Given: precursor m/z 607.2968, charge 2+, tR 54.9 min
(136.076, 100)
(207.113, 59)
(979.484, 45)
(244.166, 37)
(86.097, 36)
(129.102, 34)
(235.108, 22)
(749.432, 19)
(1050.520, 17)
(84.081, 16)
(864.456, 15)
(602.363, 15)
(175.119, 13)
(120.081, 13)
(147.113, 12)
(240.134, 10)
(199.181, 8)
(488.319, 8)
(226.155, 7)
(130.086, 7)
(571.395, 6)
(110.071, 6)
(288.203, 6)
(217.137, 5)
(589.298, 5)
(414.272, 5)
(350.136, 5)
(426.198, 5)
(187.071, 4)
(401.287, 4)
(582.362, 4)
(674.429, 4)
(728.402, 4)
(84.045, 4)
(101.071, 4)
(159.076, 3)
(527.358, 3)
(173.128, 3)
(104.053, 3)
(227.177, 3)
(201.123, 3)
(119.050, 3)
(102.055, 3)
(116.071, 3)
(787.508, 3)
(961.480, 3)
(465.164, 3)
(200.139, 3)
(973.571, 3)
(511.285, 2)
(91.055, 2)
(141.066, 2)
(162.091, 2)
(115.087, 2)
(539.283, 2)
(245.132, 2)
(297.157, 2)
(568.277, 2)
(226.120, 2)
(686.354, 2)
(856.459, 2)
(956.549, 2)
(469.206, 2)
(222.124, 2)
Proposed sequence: YAN[+0.9840]DFNSLIR (0.99)
Modified residues: deamidation on N3 | Chemical formula: C54H80N14O18 | Theoretical neutral mass: 1212.5775 Da | Mass error: +1.3 ppm | Bonds covered: 9 of 9 | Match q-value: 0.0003 | Observed mass: 1212.579 Da | Residues the ladder does not order: none
Fragment ions:
Imm-L/I	86.097
Imm-F	120.081
Imm-Y	136.076
internal AN[+0.9840]-CO	159.076
internal SL-CO	173.128
y(1)	175.119
internal AN[+0.9840]	187.071
internal LI-CO	199.181
internal SL	201.123
a(2)	207.113
internal LI	227.177
b(2)	235.108
y(2)	288.203
b(3)	350.136
y(3)	401.287
b(4)	465.164
y(4)	488.319
y(5)	602.363
y(6)	749.432
y(7)	864.456
y(8)-H2O	961.480
y(8)	979.484
y(9)	1050.520

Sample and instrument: The sample originates from Maribacter sp. MAR_2009_72. Sample details: strain: MAR_2009_72 (DSM 29384); material: cells; medium: HaHa_100V with 0.3 g/L casamino acids; treatment: galactose; dose: 2 g/L; time: harvest at OD600 0.25. Enzymatic digestion was performed using trypsin. Recorded with HCD fragmentation (instrument: Q Exactive HF).